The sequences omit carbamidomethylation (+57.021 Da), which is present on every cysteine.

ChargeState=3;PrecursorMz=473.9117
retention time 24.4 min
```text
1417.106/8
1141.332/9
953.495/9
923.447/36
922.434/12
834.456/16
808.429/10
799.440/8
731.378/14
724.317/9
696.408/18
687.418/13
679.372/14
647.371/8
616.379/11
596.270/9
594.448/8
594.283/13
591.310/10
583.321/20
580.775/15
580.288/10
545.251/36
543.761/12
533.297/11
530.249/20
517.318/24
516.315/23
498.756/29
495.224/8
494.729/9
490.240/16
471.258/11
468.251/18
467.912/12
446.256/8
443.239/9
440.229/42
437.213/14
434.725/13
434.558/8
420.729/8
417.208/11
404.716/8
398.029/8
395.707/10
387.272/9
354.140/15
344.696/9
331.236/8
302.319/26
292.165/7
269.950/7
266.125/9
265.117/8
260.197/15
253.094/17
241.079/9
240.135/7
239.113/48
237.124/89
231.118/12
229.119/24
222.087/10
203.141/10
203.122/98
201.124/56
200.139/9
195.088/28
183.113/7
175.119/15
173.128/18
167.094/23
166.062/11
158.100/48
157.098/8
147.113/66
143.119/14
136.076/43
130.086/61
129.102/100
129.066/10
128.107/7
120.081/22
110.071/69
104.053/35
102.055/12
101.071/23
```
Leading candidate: THDIEQLHDALK (very high, 99%)
Calculated mass: 1418.7154 Da | Backbone bonds with an ion: 11 of 11 | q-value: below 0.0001
What each peak is:
mz,ion
101.071,imm. Q
102.055,imm. E
110.071,imm. H
129.102,y1-H2O
130.086,y1-NH3
147.113,y1
239.113,b2
260.197,y2
292.165,y5^2+
331.236,y3
354.140,b3
437.213,internal LHDA
440.229,y11^3+
446.256,y4
467.912,precursor-H2O^3+
468.251,y8-H2O^2+
545.251,b9^2+
580.775,b10^2+
583.321,y5
591.310,y10^2+
596.270,b5
679.372,y6-NH3
696.408,y6
724.317,b6
953.495,y8

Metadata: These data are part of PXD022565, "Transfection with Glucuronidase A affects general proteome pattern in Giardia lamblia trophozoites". Sample: Giardia duodenalis assemblage B. The sample: strain: WBC6; material: trophozoites; genotype: wild type (untransfected); medium: modified TYI-S-33. Proteins were cut into peptides with trypsin. Instrument and fragmentation method: Q Exactive HF, HCD.